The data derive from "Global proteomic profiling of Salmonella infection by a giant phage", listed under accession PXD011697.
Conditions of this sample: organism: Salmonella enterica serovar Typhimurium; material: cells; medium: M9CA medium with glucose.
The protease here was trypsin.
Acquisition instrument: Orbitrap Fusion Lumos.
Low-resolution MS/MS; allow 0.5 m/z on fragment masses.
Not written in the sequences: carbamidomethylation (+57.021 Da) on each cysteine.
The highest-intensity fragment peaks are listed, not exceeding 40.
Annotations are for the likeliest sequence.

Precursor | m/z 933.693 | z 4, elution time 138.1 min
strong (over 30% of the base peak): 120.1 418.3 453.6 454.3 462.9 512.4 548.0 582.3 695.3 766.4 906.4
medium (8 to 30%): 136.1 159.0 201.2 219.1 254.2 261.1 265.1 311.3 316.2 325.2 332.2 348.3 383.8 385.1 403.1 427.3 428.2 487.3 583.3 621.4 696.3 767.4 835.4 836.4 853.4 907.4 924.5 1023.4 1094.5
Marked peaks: 120.1 F immonium; 265.1 y2; 136.1 Y immonium; 428.2 y3; 427.3 b5
Putative peptide: LGGAQEIANAVAFLASDEASYITGETLHVNGGM[Oxidation]YM[Oxidation]V (confidence 0.60)
Precursor neutral mass: 3730.743 Da